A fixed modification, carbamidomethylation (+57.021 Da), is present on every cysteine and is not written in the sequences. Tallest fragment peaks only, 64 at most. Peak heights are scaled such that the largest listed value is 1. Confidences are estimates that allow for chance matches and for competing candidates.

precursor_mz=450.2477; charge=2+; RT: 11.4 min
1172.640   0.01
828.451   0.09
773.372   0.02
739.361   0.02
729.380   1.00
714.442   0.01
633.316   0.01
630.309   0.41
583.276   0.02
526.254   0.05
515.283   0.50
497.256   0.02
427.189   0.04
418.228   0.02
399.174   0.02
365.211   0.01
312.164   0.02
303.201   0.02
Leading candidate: AVVDPDVGK, almost certain
Modified residues: none
Formula: C39H66N10O14
Calculated monoisotopic mass: 898.4760 Da
Observed mass: 898.481 Da
Cleavage: one end was not made by the enzyme
Order not fixed by the main ion series: V7-K9
Fragment annotation: y3 at 303.20, y4 at 418.23, y5 at 515.28, y6 at 630.31, y7 at 729.38, y8 at 828.45

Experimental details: Taxonomy: Phytophthora nicotianae. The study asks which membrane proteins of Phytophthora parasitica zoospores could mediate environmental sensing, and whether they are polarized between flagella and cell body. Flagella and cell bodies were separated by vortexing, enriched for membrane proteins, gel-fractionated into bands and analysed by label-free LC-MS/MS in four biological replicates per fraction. The sample: material: zoospore flagella membrane fraction; time: zoospore stage; medium: V8 liquid medium, then 2% water agar for 7 days, zoospores released in water; extract: membrane-enriched (Mem-PER), SDS-PAGE gel band in-gel tryptic digest. Digest: trypsin. The peptides were measured on timsTOF Pro.